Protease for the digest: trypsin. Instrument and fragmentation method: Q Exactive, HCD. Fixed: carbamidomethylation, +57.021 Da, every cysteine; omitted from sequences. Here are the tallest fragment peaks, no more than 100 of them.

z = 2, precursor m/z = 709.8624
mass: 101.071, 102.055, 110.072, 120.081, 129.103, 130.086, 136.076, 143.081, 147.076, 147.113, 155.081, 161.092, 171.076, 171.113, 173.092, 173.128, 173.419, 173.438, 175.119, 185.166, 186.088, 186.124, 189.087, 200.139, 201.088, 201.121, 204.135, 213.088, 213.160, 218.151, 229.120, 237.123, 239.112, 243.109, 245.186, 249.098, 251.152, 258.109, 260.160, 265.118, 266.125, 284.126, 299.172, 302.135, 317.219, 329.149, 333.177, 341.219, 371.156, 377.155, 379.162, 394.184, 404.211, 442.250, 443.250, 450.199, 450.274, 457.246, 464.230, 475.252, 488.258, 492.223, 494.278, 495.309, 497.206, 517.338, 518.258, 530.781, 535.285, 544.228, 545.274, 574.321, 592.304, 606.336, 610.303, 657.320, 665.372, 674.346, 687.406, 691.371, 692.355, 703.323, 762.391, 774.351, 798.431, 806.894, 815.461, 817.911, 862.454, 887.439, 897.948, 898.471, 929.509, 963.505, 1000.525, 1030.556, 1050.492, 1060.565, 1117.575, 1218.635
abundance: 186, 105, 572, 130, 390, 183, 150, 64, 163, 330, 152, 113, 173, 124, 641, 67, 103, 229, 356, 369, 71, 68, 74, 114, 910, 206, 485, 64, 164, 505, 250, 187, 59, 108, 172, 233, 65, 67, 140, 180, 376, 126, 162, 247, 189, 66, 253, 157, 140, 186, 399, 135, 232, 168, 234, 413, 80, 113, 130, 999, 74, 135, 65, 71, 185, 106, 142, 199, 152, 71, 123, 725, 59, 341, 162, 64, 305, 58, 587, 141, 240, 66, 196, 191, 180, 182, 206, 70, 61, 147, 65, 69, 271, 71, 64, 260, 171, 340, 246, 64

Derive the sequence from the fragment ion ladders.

The precursor, m/z 709.8624 with charge state 2+, has neutral mass 1417.710 Da.

y series, read from the C-terminus, beginning at water plus a proton (19.018):
y1 147.113: +128.095 = K
y2 218.151: +71.038 = A
y3 333.177: +115.026 = D
y4 404.211: +71.034 = A
y5 475.252: +71.041 = A
y6 574.321: +99.069 = V
y7 687.406: +113.085 = L/I
y8 815.461: +128.055 = Q
y9 929.509: +114.048 = N
y10 1030.556: +101.047 = T
y12 1218.635: +188.079 = tentatively G + M, or S + T, order unknown
From the last y ion to the whole peptide (MH+): 200.08 = tentatively A + E, order unknown

We read the b series from the N-terminus, starting from a proton (1.007):
b2 201.088: +200.081 = tentatively A + E, order unknown
b3 302.135: +101.047 = T

Across the two ladders, b 302.135 to the complement of y 1030.556: 87.03 = S

Putting the steps together: [gap 200.081]TSTNQLVAADAK. This is not a full sequence. L = Leu or Ile.

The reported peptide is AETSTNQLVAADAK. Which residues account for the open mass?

AE weighs 200.080, for the gap of 200.081.
The whole peptide comes to 1417.705 Da, against 1417.710 measured.

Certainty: 99%
Fragment ions:
- 101.071: immonium Q
- 102.055: immonium E
- 129.103: y1-H2O
- 130.086: y1-NH3
- 147.113: y1
- 173.092: a2
- 200.139: y2-H2O
- 201.088: b2
- 201.121: y2-NH3
- 218.151: y2
- 258.109: AAD internal
- 284.126: b3-H2O
- 302.135: b3
- 329.149: AADA internal
- 333.177: y3
- 341.219: QLV internal
- 371.156: b4-H2O
- 404.211: y4
- 457.246: y5-H2O
- 475.252: y5
- 574.321: y6
- 674.346: y13^2
- 687.406: y7
- 798.431: y8-NH3
- 815.461: y8
- 929.509: y9
- 1030.556: y10
- 1218.635: y12